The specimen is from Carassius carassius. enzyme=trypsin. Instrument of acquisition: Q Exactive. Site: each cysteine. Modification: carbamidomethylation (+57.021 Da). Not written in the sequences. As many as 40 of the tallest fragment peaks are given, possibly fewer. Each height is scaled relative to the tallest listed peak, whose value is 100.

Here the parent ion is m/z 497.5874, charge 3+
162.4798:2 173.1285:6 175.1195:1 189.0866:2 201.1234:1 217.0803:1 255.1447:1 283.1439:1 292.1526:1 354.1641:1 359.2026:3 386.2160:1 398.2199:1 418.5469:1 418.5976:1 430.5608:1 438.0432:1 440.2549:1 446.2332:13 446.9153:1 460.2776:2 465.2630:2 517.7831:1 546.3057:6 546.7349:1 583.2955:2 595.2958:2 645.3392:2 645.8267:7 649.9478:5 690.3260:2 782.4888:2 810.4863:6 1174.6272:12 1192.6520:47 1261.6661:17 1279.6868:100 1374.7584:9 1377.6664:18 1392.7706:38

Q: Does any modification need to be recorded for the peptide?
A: Yes. Modification entry: phosphorylation on S7.

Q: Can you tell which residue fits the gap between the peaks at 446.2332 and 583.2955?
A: Measured gap 137.0623 versus residue mass 137.0589: a match to histidine (H).

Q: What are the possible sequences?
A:
1. LSTGRLS(ph)LHSSPR (99%)

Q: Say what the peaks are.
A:
mz,ion
1279.6868,y_12-H3PO4
1192.6520,y_11-H3PO4
1377.6664,y_12
446.2332,y_4
645.8267,y_11(2+)
546.3057,y_10-H3PO4(2+)
173.1285,a_2
810.4863,b_8-H3PO4
359.2026,y_3
189.0866,int ST
595.2958,y_10(2+)
583.2955,y_5
255.1447,y_2-NH3
292.1526,y_5(2+)
175.1195,y_1
201.1234,b_2
283.1439,y_5-H2O(2+)

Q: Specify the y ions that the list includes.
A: y1, y3, y4, y5, y10, y11 and y12.

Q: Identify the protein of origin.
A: Glial fibrillary acidic protein (LOC113046040, A0A6P6JTW5, Carassius auratus), residues 29 to 41.